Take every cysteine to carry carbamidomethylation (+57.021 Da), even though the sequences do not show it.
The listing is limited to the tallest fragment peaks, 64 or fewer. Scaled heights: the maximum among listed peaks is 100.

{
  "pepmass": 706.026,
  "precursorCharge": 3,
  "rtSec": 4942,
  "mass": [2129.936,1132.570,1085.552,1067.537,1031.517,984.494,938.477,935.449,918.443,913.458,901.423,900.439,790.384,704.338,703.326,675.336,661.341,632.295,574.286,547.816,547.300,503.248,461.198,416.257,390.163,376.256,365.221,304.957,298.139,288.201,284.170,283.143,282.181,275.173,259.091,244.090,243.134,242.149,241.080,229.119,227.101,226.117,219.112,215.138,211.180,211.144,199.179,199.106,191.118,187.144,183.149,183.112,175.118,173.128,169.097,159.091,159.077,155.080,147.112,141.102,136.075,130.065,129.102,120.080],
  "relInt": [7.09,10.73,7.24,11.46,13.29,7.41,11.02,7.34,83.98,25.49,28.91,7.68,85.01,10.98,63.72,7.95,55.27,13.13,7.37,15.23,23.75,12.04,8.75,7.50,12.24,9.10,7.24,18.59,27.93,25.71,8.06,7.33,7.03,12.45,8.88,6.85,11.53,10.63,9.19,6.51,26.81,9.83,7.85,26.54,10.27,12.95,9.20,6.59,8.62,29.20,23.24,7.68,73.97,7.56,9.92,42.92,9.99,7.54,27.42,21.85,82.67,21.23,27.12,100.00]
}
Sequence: APEYLEPLATLQENMQIR
Confidence: 99%
Chemical formula: C93H150N24O30S | Monoisotopic mass: 2115.0670 Da | Cleavages seen: 15 of 17 | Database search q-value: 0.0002 | Measured neutral mass: 2115.056 Da
Peak annotations: 136.075 is Y immonium, 141.102 is a2, 169.097 is b2, 175.118 is y1, 183.149 is internal-PL-CO, 187.144 is internal-TL-CO, 199.106 is internal-PE-CO, 211.144 is internal-PL, 215.138 is internal-TL, 227.101 is internal-PE, 242.149 is internal-LQ, 243.134 is internal-LE, 244.090 is internal-EN, 282.181 is internal-PLA, 288.201 is y2, 298.139 is b3, 390.163 is internal-PEY, 416.257 is y3, 461.198 is b4, 503.248 is internal-PEYL, 547.300 is y4, 574.286 is b5, 661.341 is y5, 703.326 is b6, 790.384 is y6, 900.439 is y7-H2O, 901.423 is y7-NH3, 913.458 is b8, 918.443 is y7, 984.494 is b9, 1031.517 is y8, 1067.537 is b10-H2O, 1085.552 is b10, 1132.570 is y9

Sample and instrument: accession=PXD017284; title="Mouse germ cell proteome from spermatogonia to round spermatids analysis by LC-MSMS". Sample organism: Mus musculus. The sample: material: male germ cells; fraction: fraction 3. The peptides come from proteins digested with trypsin. Which instrument and fragmentation? Q Exactive HF and HCD.